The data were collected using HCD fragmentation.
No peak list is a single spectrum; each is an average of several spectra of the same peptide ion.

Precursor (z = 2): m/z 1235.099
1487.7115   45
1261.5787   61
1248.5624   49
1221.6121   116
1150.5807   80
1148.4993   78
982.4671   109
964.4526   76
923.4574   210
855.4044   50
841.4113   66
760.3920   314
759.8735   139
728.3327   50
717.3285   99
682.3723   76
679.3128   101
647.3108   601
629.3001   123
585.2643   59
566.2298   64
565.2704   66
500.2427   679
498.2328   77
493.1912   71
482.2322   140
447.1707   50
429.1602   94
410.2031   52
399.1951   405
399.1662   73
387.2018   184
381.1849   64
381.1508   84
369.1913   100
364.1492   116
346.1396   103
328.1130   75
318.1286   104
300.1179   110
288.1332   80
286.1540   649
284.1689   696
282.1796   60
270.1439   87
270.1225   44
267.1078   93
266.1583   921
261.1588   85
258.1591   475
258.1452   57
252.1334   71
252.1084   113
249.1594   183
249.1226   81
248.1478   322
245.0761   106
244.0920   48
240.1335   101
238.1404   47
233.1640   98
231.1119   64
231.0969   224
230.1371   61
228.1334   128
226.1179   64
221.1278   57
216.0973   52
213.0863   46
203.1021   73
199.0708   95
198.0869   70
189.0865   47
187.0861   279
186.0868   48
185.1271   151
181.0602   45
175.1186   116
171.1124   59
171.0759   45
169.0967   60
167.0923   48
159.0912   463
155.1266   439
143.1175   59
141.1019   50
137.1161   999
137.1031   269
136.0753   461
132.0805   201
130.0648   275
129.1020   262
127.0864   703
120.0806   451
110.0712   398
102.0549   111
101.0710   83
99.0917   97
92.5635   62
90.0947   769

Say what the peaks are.
155.1266 = y1+ +K[Label:13C(6)15N(2)], 284.1689 = y2+ +E, 399.1951 = y3+ +D, 500.2427 = y4+ +T, 647.3108 = y5+ +F, 760.3920 = y6+ +L, 923.4574 = y7+ +Y, 1150.5807 = y10+ +GGI, 1221.6121 = y11+ +A, 1487.7115 = y13+ +HE, 286.1540 = b2+ +VW, 387.2018 = b3+ +T, 982.4671 = b8+, 1248.5624 = b10+ +HE, 717.3285 = b13++ +AGG, 855.4044 = b15++ +IY, 137.1161 = y1-H2O+, 266.1583 = y2-H2O+, 381.1849 = y3-H2O+, 482.2322 = y4-H2O+, 629.3001 = y5-H2O+, 369.1913 = b3-H2O+, 498.2328 = b4-H2O+, 585.2643 = b5-H2O+, 964.4526 = b8-H2O+, 258.1591 = a2+, 143.1175 = internal GI-CO, 171.1124 = internal GI, 186.0868 = internal AGG, 203.1021 = internal TE-CO, 213.0863 = internal TE-H2O, 221.1278 = internal FT-CO, 228.1334 = internal GGI, 231.0969 = internal TE, 231.1119 = internal FT-H2O, 233.1640 = internal LF-CO, 245.0761 = internal DE, 249.1226 = internal FT, 252.1084 = internal NH, 261.1588 = internal LF, 267.1078 = internal HE, 270.1225 = internal WT-H2O, 288.1332 = internal WT, 300.1179 = internal TES-H2O, 318.1286 = internal TES, 346.1396 = internal FTD-H2O, 364.1492 = internal FTD, 381.1508 = internal NHE, 447.1707 = internal TESE, 493.1912 = internal FTDE, 102.0549 = imm. E, 110.0712 = imm. H, 120.0806 = imm. F, 136.0753 = imm. Y, 159.0912 = imm. W

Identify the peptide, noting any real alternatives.
- VWTESEK[Label:13C(6)15N(2)]NHEAGGIYLFTDEK[Label:13C(6)15N(2)] (very strong, 99%)